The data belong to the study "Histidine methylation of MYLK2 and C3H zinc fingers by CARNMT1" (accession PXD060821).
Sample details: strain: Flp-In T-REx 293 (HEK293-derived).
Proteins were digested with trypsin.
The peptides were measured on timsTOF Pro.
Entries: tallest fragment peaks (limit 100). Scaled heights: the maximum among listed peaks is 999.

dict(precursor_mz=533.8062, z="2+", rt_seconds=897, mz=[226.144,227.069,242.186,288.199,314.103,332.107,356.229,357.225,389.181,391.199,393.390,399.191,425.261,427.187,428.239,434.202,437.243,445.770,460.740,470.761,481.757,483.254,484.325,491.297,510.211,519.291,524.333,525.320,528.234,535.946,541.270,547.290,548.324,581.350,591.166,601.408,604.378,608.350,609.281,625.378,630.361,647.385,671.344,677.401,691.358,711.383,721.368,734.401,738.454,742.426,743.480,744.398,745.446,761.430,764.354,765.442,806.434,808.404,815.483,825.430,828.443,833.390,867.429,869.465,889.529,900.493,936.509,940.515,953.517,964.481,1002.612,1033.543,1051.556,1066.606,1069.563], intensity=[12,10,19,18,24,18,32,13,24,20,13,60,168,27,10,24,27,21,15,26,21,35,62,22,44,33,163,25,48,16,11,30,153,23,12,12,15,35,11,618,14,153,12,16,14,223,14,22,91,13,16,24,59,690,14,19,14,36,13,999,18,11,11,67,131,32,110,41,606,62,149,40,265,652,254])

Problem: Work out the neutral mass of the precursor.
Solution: Applying (m/z − 1.00728) × 2 yields 1065.598 Da.

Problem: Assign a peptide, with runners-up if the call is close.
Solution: IKNYILM[Oxidation]R
Probability correct: 99%

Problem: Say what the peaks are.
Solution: 242.186: b2, 356.229: b3, 391.199: NYI internal, 484.325: y4-CH4SO, 491.297: a4, 519.291: b4, 548.324: y4, 647.385: y5-CH4SO, 711.383: y5, 745.446: b6, 761.430: y6-CH4SO, 808.404: y6-NH3, 825.430: y6, 889.529: y7-CH4SO, 936.509: y7-NH3, 953.517: y7, 1066.606: parent

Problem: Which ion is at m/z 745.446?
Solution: The identity of the m/z 745.446 peak is b6: the first 6 residues (IKNYIL), charge 1+.

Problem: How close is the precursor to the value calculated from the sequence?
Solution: The error is -2.5 ppm, given a calculated m/z of 533.8075.